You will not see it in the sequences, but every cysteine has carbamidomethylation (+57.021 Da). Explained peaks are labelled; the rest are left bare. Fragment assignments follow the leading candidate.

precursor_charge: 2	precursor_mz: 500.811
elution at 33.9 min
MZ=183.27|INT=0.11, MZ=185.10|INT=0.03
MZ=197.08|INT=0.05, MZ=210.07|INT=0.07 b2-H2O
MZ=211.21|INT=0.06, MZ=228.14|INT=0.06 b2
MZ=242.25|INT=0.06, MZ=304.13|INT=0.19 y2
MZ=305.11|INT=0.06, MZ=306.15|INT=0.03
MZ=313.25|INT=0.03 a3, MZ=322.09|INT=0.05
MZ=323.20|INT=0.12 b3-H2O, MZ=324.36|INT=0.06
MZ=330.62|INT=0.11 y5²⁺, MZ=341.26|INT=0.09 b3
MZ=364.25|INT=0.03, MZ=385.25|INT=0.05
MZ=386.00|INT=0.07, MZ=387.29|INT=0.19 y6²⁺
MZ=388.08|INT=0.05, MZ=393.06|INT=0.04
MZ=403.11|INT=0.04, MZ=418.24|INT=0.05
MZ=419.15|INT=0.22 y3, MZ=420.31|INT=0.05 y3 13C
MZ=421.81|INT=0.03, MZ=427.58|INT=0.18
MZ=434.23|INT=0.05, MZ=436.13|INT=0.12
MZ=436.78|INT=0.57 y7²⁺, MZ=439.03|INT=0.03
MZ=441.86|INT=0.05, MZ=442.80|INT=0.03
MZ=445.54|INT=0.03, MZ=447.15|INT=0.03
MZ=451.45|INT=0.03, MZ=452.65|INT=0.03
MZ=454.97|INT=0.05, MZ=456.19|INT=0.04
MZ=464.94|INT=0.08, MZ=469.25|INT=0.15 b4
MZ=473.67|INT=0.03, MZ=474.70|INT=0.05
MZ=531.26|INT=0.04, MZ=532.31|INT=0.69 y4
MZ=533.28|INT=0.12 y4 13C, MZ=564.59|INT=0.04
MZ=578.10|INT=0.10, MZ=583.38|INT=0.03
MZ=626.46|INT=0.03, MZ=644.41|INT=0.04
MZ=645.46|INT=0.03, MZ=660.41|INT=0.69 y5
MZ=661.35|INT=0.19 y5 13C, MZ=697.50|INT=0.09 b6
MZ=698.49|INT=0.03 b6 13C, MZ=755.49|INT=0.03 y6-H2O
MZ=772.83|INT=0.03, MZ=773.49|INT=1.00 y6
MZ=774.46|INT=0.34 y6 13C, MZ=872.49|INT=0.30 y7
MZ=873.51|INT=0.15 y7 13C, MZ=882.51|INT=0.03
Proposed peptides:
  KVIKIDRE [secure]
Mods: none
Molecular formula: C44H81N13O13
Share of listed intensity explained: 73%
Neutral mass: 999.607 Da

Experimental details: The biological source of the sample is Schizosaccharomyces pombe OY26. Conditions of this sample: strain: oy26; material: whole cell lysate; extract: in-gel digest with GluC. Proteolysis was carried out with Glu-C. Precursors were fragmented using CID; instrument: LTQ Orbitrap Elite. MS2 resolution: low (0.5 m/z tolerance).